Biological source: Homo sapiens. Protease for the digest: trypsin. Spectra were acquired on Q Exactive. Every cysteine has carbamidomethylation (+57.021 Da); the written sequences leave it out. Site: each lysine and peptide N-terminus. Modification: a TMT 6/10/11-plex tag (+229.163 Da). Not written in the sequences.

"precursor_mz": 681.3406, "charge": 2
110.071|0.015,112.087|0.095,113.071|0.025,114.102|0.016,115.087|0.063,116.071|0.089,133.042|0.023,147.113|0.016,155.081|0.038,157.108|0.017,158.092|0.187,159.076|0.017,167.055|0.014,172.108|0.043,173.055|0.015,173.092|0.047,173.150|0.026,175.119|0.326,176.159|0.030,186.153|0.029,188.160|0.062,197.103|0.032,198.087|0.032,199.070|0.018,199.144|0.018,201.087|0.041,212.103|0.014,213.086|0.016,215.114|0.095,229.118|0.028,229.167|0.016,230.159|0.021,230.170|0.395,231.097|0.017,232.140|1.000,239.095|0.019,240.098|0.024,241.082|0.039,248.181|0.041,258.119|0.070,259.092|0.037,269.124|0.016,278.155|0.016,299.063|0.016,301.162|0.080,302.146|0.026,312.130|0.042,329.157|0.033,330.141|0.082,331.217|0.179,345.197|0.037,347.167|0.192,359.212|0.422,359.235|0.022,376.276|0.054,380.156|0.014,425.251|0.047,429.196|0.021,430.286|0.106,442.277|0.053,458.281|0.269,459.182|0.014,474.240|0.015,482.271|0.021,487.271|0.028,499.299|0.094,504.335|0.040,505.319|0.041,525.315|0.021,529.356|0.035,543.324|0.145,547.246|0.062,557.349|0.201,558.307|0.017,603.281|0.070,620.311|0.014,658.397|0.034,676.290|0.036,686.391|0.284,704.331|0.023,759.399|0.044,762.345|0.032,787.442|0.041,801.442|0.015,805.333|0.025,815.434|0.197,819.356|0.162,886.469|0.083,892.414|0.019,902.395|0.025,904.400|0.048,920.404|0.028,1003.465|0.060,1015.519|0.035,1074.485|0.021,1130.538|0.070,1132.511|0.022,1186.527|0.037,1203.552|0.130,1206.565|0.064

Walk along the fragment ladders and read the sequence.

Taking the precursor at m/z 681.3406 with its charge of 2+, we get a neutral mass of 1360.667 Da.

The y series goes from the C-terminus, and its starting value is water plus a proton (19.018):
y1 175.119: +156.101 = R
y(n) 442.277: +267.158 = residues not identified by this step
y(n) 543.324: +101.047 = T
y(n) 759.399: +216.075 = possibly D + T, or E + S
y(n) 1003.465: +244.066 = possibly D + E
From the last y ion to the whole peptide (MH+): 358.21 = E with the terminal +229.16

b ladder, starting at 1.007 for a proton, read from the N-terminus:
b1 359.212: +358.205 = E with the terminal +229.16
b3 603.281: +244.069 = possibly D + E, or M(+15.99) + P
b4 704.331: +101.050 = T
b5 819.356: +115.025 = D
b6 920.404: +101.048 = T
b8 1074.485: +154.081 = possibly G + P
Mass difference, last b ion to MH+ minus H2O: 269.18 = possibly L/I + R

b 1074.485 plus y 175.119 differs from the neutral mass plus two protons by 113.08 = L/I

These singly charged ions give only part of the sequence: E<244.069>TDT<154.081>LR. Read L as L or I.

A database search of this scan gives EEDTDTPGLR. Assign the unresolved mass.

244.069 = ED (calculated 244.070)
154.081 = PG (calculated 154.074)
Total: 1360.667 Da calculated, 1360.667 Da from the precursor.

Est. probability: 99%
Labelled peaks:
Imm-R-NH3	112.087
y1-H2O	157.108
y1-NH3	158.092
y1	175.119
intact tag	230.170
a1	331.217
b1	359.212
y4-NH3	425.251
y4	442.277
y5-H2O	525.315
y5	543.324
b3	603.281
b4	704.331
y7	759.399
b5	819.356
a6	892.414
b6-H2O	902.395
b6	920.404
y9	1003.465
b8	1074.485